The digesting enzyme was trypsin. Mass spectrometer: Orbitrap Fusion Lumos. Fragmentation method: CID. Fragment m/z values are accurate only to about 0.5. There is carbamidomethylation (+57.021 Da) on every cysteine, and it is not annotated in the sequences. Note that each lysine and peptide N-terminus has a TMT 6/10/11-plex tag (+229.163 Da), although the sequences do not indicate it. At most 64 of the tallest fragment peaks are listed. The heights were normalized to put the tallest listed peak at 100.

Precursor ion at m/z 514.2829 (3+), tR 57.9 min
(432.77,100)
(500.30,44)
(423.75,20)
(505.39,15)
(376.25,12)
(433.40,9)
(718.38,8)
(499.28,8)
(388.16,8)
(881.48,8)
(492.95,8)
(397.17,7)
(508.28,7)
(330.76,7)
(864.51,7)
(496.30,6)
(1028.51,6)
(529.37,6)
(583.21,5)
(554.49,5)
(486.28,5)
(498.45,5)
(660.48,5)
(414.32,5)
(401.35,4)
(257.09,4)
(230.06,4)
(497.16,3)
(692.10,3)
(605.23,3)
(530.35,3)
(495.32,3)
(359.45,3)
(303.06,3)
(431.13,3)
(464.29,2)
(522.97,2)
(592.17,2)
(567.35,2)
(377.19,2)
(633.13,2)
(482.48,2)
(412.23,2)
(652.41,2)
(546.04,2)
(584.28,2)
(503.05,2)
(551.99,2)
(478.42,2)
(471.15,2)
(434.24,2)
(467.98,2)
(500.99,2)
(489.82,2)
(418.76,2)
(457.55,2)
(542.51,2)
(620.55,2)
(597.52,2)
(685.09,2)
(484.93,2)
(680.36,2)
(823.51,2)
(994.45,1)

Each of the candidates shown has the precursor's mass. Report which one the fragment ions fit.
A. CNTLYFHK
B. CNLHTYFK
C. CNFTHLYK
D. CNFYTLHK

A, sequence CNTLYFHK. Matching b and y ions: 11 for A, 3 for B, 3 for C and 4 for D.

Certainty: near certain
Annotated peaks:
y1: 376.25
y1 isotope: 377.19
y4(2+): 412.23
b2-H2O: 486.28
y2-H2O: 495.32
y2-NH3: 496.30
b3: 605.23
y3: 660.48
b4: 718.38
y4: 823.51
b5: 881.48
b6: 1028.51